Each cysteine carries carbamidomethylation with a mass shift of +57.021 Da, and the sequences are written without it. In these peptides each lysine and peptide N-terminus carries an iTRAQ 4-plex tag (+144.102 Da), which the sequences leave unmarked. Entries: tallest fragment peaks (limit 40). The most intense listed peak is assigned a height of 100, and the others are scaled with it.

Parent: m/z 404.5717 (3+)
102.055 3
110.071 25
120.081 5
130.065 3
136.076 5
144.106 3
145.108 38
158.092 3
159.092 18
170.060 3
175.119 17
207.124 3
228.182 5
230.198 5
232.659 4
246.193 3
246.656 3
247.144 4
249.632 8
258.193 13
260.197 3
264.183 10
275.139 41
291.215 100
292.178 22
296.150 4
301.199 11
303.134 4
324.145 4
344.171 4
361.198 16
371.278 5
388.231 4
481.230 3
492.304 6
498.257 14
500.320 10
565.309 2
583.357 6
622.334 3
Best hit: LLETIHWR [99%]
Modified residues: only the fixed ones
Molecular formula: C54[13C]3H90N15[15N]O13
Theoretical neutral mass: 1210.6944 Da
Precursor mass error: -1.0 ppm
Explained intensity: 43%
Source protein: Zinc finger MYM-type protein 3 (Zmym3, Q9JLM4)
Location: 731-738
Species: Mus musculus
Fragment assignments: E immonium at 102.055; H immonium at 110.071; whole tag at 145.108; y1-NH3 at 158.092; W immonium at 159.092; y1 at 175.119; a1 at 230.198; y3²⁺ at 249.632; b1 at 258.193; y2-NH3 at 344.171; y2 at 361.198; b2 at 371.278; y3-NH3 at 481.230; y3 at 498.257; b3 at 500.320; b4-H2O at 583.357

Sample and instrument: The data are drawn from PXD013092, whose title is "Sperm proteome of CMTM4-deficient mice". Species of origin: Mus musculus. Sample conditions: material: sperm; itraq mix: Cmtm4 knockout and wild type. enzyme=trypsin. MS/MS acquired on Q Exactive.